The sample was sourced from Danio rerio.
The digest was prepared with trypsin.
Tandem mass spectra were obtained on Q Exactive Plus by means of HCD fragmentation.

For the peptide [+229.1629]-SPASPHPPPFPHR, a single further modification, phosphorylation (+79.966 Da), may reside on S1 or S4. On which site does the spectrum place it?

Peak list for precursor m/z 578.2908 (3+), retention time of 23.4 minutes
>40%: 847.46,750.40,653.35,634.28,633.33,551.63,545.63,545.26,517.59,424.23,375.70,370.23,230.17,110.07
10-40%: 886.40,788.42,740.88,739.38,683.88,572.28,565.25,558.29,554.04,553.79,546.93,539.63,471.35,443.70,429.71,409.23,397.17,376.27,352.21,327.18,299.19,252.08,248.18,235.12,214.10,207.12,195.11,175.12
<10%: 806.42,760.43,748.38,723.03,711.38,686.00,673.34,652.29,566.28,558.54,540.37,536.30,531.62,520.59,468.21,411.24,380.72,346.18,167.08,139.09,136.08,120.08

The site turns out to be S1: [+229.1629]-S[+79.9663]PASPHPPPFPHR. On the basis of b1 at 397.17 and b3 at 565.25, the site that fits is S1, not S4.

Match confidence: 85%
Runners-up: [+229.1629]-S[+79.9663]APSPHPPPFPHR, 15%
Peak assignments, assuming the first: parent-H3PO4+++ at 545.63 | y6++ at 375.70 | y7 at 847.46 | b4-H2O at 634.28 | imm H at 110.07 | y7++ at 424.23 | y6 at 750.40 | y5 at 653.35 | cleaved tag at 230.17 | y1 at 175.12 | PH-CO internal at 207.12 | b6-H3PO4 at 788.42 | b1 at 397.17 | b6++ at 443.70 | PH internal at 235.12 | y3 at 409.23 | parent-H2O+++ at 572.28 | b6 at 886.40 | y5++ at 327.18 | PP internal at 195.11 | b3 at 565.25 | imm F at 120.08 | b4 at 652.29 | PHPPPF internal at 673.34